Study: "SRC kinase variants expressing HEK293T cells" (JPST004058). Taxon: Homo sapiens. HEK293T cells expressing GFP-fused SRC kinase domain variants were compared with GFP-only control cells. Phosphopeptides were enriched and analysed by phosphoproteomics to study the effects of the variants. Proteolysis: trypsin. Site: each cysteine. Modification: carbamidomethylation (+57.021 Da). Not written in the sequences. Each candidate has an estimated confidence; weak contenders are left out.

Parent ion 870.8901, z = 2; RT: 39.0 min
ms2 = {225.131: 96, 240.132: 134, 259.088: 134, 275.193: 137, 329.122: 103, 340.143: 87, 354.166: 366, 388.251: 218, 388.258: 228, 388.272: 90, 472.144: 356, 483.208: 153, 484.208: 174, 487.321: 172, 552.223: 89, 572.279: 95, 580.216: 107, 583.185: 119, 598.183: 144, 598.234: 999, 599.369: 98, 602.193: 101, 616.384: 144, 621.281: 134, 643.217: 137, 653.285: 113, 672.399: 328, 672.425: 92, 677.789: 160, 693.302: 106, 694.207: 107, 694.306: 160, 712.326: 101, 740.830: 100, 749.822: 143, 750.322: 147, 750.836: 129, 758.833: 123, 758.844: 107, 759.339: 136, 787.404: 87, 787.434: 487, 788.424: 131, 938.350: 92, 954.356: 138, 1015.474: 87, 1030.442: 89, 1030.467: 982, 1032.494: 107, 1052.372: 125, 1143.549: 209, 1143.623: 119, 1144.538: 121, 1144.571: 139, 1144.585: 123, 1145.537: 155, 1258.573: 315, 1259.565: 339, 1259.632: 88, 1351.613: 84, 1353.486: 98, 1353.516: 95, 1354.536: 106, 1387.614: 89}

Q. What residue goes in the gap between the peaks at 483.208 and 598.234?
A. The residue mass of aspartate (D) is 115.027, which matches the gap of 115.026.

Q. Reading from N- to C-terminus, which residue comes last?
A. Lysine [K].

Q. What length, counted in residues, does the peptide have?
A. A total of 14 residues.

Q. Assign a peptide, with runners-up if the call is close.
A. (-17.03)-QLEEDLY(+79.97)DGQVLQK
Match confidence: 99%

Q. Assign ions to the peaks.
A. [(388.258, "y3"), (487.321, "y4"), (672.399, "y6"), (787.434, "y7"), (1030.467, "y8"), (1143.549, "y9"), (572.279, "y9 2+"), (1258.573, "y10"), (1387.614, "y11"), (694.306, "y11 2+"), (758.833, "y12 2+"), (354.166, "b3"), (483.208, "b4"), (598.234, "b5"), (954.356, "b7"), (1353.516, "b11"), (621.281, "y10-NH3 2+"), (749.822, "y12-H2O 2+"), (750.322, "y12-NH3 2+"), (580.216, "b5-H2O"), (693.302, "b6-H2O"), (472.144, "internal DLY(+79.97)"), (759.339, "y12 2+ isotope")]

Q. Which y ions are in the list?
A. y3, y4, y6, y7, y8, y9, y10, y11 and y12.

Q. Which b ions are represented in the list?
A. b3, b4, b5, b7 and b11.

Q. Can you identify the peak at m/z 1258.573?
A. The m/z 1258.573 peak is y10, meaning the last 10 residues (DLYDGQVLQK), charge 1+.